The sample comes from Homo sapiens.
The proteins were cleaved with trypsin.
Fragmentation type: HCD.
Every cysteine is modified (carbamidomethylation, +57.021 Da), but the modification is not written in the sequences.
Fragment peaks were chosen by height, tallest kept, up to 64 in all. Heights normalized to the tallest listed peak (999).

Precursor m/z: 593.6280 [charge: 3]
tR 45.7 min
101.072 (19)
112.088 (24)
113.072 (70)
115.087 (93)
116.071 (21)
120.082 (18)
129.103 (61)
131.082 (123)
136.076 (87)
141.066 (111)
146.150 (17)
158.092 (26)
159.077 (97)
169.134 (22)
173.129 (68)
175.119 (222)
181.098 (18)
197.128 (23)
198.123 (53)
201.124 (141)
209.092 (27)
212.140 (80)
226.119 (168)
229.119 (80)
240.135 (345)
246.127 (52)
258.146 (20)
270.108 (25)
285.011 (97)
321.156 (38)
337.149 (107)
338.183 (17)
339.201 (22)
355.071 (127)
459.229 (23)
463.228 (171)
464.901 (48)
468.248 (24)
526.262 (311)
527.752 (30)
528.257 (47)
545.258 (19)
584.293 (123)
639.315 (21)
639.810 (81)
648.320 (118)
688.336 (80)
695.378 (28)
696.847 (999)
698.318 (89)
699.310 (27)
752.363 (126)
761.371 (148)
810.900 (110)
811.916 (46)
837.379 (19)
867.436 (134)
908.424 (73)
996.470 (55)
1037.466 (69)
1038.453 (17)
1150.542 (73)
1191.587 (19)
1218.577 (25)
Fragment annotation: 175.119 y1 | 338.183 y2 | 526.262 y4 | 698.318 y6 | 463.228 y8²⁺ | 527.752 y9²⁺ | 584.293 y10²⁺ | 648.320 y11²⁺ | 696.847 y12²⁺ | 761.371 y13²⁺ | 810.900 y14²⁺ | 159.077 b2 | 258.146 b3 | 158.092 y1-NH3 | 321.156 y2-NH3 | 837.379 y7-NH3 | 1037.466 y9-NH3 | 1150.542 y10-NH3 | 639.315 y11-H2O²⁺ | 639.810 y11-NH3²⁺ | 688.336 y12-NH3²⁺ | 752.363 y13-H2O²⁺ | 141.066 b2-H2O | 240.135 b3-H2O | 131.082 a2 | 173.129 TV-CO internal | 198.123 PQ-CO internal | 201.124 TV internal | 226.119 PQ internal | 229.119 VE internal | 339.201 PQL internal | 468.248 EPQL internal | 101.072 Imm-Q | 112.088 Imm-R-NH3 | 136.076 Imm-Y
Best match: GTVEPQLEARGDSTYR (confident)
Share of listed intensity explained: 75%
Source protein: Filamin-A (FLNA, P21333)
Precursor neutral mass: 1777.862 Da
Order not shown by the fragments: G1-T2, A9-R10, G11-D12, S13-T14